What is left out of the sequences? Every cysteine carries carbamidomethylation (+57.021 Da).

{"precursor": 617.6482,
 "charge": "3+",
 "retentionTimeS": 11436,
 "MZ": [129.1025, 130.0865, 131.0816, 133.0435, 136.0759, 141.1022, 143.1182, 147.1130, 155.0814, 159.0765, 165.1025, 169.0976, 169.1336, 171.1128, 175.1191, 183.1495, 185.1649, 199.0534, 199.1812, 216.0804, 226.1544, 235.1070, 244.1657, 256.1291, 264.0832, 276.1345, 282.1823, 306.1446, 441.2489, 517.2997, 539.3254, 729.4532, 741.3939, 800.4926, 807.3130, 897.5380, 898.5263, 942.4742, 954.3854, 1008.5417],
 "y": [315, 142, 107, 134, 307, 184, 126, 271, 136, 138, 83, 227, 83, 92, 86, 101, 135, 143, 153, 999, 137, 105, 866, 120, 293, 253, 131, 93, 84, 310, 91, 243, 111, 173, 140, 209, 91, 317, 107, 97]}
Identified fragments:
m/z 147.1130: y(1)
m/z 244.1657: y(2)
m/z 517.2997: y(5)
m/z 729.4532: y(7)
m/z 800.4926: y(8)
m/z 897.5380: y(9)
m/z 159.0765: b(2)
m/z 306.1446: b(3)
m/z 807.3130: b(7)
m/z 954.3854: b(8)
m/z 129.1025: y(1)-H2O
m/z 130.0865: y(1)-NH3
m/z 226.1544: y(2)-H2O
m/z 131.0816: a(2)
m/z 282.1823: internal PAL
Suggested sequence: SAFQEEDFPALVSSVPK
Reliability: 99%
Could also be: nothing close
Formula: C84H127N19O28
Calculated mass: 1849.9098 Da
Mass error: +7.0 ppm
Backbone bonds with an ion: 9 of 16
Protein: E3 ubiquitin-protein ligase ZNF598 (ZNF598, Q86UK7)
Location: 479-495
Taxon: Homo sapiens
Measured neutral mass: 1849.923 Da

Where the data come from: The sample material stems from Homo sapiens. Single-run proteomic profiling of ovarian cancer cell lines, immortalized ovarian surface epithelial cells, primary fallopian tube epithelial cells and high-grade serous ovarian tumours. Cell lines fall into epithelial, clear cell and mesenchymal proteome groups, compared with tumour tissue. The sample: material: cell line; strain: HEYA8. The enzyme used for digestion was trypsin. Fragmentation by HCD.